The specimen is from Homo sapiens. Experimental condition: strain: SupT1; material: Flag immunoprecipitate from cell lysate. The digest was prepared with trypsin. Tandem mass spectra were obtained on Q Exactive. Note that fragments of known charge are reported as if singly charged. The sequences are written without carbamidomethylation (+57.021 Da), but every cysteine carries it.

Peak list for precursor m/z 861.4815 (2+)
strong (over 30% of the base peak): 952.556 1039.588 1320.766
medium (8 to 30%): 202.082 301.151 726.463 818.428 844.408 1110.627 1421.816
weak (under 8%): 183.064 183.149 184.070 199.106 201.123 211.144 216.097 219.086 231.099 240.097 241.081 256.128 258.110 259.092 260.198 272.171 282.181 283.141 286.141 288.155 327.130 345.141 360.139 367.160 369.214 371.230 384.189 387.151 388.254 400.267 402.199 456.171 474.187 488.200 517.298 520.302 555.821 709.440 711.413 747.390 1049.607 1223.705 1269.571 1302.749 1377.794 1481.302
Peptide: NSVTPLASPEPTKKPR - secure
Mods: none; Elemental formula: C75H128N22O24; Calculated monoisotopic mass: 1720.9472 Da; Mass error: +0.7 ppm; Cleavages seen: 10 of 15; Measured neutral mass: 1720.948 Da; Stretches of unproven order: N1-S2, P9-E10, P11-K13, P15-R16
Assigned peaks: y2 +PR 272.171 | y3 +K 400.267 | y6 +PTK 726.463 | y8 +PE 952.556 | y9 +S 1039.588 | y9++ 520.302 | y10 +A 1110.627 | y10++ 555.821 | y11 +L 1223.705 | y12 +P 1320.766 | y13 +T 1421.816 | y13++ 711.413 | b2 +NS 202.082 | b3 +V 301.151 | b4 +T 402.199 | y6-NH3 709.440 | y12-H2O 1302.749 | b2-H2O 184.070 | b3-H2O 283.141 | b4-H2O 384.189 | internal-PL-CO 183.149 | internal-TP 199.106 | internal-VT 201.123 | internal-PL 211.144 | internal-ASP 256.128 | internal-PLA 282.181 | internal-SVT 288.155 | internal-PLAS 369.214